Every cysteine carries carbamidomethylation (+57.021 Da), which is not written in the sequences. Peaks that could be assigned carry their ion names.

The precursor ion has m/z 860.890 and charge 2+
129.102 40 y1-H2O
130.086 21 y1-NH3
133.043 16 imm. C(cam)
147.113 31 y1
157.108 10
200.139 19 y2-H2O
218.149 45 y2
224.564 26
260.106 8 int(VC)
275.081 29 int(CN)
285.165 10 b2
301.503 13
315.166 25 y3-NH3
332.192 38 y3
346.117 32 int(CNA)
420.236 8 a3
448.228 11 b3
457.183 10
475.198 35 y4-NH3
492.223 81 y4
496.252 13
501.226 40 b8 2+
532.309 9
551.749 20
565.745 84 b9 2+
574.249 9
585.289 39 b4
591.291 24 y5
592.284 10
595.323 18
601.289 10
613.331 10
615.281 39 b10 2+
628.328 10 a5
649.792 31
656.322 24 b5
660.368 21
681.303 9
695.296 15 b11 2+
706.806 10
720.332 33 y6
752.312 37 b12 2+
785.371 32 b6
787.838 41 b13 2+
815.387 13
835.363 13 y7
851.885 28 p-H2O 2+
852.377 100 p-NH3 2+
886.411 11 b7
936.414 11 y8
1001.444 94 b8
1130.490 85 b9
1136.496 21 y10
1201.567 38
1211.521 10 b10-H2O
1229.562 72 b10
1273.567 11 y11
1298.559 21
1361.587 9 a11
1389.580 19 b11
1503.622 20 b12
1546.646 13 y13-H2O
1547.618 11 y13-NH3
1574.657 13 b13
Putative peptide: RQYHAETDEVCNAK
ID confidence: 99%
Other contenders: nothing close
PTMs: only the fixed ones | Share of listed intensity explained: 82% | Bond coverage: 12 of 13 | Neutral mass: 1719.765 Da

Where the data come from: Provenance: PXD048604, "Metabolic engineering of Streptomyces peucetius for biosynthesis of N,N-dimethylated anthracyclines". Sample species: Streptomyces peucetius subsp. caesius. Cleaved with trypsin. Mass spectrometer: Q Exactive HF. Fragmentation method: HCD.